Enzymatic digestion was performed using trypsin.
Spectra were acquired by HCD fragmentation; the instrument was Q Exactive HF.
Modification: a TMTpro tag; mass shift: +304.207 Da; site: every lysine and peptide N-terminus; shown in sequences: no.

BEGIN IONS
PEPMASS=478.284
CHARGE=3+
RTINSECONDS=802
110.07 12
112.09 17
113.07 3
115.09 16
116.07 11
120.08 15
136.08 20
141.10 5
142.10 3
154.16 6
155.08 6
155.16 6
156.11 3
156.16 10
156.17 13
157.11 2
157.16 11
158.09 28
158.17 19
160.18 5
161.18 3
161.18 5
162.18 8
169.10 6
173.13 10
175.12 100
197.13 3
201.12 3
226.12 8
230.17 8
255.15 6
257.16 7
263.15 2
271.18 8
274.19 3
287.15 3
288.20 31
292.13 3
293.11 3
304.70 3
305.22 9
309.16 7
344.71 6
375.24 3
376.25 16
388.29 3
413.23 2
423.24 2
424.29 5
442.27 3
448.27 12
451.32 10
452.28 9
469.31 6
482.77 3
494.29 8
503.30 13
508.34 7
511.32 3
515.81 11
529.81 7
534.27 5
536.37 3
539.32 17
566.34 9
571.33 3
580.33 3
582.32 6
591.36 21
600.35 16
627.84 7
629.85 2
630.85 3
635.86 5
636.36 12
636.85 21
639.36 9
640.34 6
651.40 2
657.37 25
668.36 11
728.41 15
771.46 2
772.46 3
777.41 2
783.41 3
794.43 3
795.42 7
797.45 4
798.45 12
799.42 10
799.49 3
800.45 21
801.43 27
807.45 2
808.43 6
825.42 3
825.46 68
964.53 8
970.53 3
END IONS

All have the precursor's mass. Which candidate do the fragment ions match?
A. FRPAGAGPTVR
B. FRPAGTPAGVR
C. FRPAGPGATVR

C. Match counts for b and y ions: 12 for A, 10 for B and 14 for C.

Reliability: 99%
Ion assignments:
imm(R-NH3)	112.09
imm(F)	120.08
internal-PA-CO	141.10
internal-GP	155.08
y1-H2O	157.11
y1-NH3	158.09
internal-PA	169.10
internal-TV-CO	173.13
y1	175.12
internal-TV	201.12
internal-PAG	226.12
y2-NH3	257.16
y2	274.19
b2++	304.70
whole tag	305.22
b3-NH3++	344.71
y3	375.24
y9++	413.23
a1	424.29
b1	452.28
y10-NH3++	482.77
b7++	494.29
y5	503.30
b8++	529.81
b9-H2O++	571.33
b9++	580.33
b2-NH3	591.36
y6	600.35
y7-H2O	639.36
y7-NH3	640.34
y7	657.37
y8	728.41
y9-H2O	807.45
y9-NH3	808.43
y9	825.46
y10-NH3	964.53